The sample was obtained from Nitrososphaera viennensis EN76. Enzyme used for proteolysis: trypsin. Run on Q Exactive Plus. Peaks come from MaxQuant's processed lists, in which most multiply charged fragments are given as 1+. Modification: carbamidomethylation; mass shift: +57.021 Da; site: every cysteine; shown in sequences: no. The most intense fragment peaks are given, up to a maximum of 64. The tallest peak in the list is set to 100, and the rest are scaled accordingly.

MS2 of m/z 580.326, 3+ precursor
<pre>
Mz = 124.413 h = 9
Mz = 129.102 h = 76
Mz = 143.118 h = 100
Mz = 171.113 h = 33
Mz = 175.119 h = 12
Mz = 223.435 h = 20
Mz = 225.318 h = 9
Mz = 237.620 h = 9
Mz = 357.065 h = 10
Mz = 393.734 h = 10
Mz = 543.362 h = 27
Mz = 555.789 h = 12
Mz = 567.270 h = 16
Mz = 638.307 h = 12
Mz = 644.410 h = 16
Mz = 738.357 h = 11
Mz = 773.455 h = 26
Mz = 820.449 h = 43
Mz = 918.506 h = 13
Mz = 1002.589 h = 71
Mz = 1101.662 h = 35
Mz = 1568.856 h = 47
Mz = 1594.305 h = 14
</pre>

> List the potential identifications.
#1 VAGCLHVTKETGVLVR	99%

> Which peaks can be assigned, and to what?
y1+ (175.12) | y5+ (543.36) | y6+ (644.41) | y7+ (773.46) | y9+ (1002.59) | y10+ (1101.66) | y14+ (1568.86) | y15++ (820.45) | b2+ (171.11) | b6+ (638.31) | a2+ (143.12)